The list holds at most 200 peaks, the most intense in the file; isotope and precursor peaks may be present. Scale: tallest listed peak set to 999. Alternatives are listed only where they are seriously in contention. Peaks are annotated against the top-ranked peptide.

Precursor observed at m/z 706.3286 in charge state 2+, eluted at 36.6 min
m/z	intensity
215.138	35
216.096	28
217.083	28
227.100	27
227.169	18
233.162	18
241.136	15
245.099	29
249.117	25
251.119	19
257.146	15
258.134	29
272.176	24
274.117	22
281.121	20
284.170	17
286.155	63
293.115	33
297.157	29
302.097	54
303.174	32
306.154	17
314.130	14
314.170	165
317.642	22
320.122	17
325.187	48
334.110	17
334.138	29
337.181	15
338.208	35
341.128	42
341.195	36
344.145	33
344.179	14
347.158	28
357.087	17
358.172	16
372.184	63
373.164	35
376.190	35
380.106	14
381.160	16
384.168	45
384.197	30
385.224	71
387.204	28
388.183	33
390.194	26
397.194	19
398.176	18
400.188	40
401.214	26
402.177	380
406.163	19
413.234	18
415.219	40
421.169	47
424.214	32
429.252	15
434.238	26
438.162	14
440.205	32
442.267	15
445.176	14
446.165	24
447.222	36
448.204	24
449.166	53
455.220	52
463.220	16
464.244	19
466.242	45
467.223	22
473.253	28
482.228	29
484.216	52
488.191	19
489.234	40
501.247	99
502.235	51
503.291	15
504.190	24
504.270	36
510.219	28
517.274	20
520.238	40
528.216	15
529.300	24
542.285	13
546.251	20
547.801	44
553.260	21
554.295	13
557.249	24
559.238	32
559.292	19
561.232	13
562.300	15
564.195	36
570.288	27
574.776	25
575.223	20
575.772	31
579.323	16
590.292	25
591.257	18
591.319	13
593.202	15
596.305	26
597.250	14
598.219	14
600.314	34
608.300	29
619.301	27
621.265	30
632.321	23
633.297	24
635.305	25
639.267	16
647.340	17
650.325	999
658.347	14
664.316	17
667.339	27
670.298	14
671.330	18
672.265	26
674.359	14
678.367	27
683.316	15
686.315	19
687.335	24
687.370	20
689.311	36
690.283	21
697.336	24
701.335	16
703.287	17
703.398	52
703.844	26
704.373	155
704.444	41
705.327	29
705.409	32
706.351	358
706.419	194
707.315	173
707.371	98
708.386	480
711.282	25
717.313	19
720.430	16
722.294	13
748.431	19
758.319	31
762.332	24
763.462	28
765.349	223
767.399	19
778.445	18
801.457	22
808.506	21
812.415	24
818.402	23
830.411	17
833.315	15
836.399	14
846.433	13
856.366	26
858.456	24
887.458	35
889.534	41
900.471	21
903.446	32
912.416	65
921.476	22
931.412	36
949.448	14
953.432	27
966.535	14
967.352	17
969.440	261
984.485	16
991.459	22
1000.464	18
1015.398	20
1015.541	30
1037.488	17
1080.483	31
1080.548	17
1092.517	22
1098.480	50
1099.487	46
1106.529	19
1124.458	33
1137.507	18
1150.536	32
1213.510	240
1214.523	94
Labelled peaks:
302.097: internal DEG
303.174: y3
314.170: b3
320.122: internal GFD
334.138: internal EGF
344.145: internal VDE
448.204: y8-NH3++
449.166: internal DEGF
466.242: y4
482.228: b5-H2O
632.321: y6-H2O
633.297: y6-NH3
650.325: y6
762.332: b7
765.349: y7
912.416: y8
969.440: y9
1080.483: y10-H2O
1098.480: y10
1099.487: y10 M+1
1213.510: y11
1214.523: y11 M+1
Best candidate: VVDEGFDPSYGAR, probability 99%
PTMs: none; Formula: C62H90N16O22; Calculated mass: 1410.6416 Da; Mass error: +0.8 ppm; Precursor neutral mass: 1410.643 Da; Residues whose order the peaks leave open: P8-S9, G11-R13

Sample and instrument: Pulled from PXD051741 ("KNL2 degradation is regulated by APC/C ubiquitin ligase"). Origin (species): Arabidopsis thaliana. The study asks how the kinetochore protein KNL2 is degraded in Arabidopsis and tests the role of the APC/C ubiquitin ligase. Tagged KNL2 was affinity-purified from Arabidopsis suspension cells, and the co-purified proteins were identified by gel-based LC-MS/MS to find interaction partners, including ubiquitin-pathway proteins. Sample conditions: extract: IgG bead affinity purification, in-gel tryptic digest. Cleavage enzyme: trypsin. The instrument was maXis.